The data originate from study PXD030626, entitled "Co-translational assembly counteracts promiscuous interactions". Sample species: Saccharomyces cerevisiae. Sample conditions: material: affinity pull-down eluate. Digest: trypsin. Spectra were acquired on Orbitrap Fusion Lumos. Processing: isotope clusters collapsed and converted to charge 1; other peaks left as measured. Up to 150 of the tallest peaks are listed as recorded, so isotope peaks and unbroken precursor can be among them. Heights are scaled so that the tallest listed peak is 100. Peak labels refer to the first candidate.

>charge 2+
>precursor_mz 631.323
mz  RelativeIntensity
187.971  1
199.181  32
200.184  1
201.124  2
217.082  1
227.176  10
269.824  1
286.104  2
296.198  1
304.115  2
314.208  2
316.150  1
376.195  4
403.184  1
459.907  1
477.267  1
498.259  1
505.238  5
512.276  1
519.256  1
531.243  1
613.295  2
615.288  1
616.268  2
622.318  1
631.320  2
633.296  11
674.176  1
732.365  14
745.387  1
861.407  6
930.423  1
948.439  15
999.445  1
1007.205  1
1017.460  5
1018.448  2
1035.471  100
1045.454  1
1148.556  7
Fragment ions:
199.181 a2
200.184 a2 M+1
201.124 int IS
217.082 int SE
227.176 b2
286.104 int SSE-18
296.198 b3-18
304.115 int SSE
314.208 b3
316.150 int SEV
376.195 y3
403.184 int SSEV
505.238 y4
512.276 b5-18
615.288 y5-18
616.268 y5-17
622.318 precursor-18^2
631.320 precursor^2
633.296 y5
732.365 y6
861.407 y7
930.423 y8-18
948.439 y8
1017.460 y9-18
1018.448 y9-17
1035.471 y9
1148.556 y10
Likeliest peptide: IISSEVQESNR
Assignment confidence: 0.99
Alternative assignments: none found
Elemental formula: C51H88N16O21 | Explained intensity: 96% | Protein: Kinetochore protein NUF2 (NUF2, P33895) | Protein positions: 303-313 | Taxon: Saccharomyces cerevisiae | Measured neutral mass: 1260.631 Da | Order taken from the database: S9-R11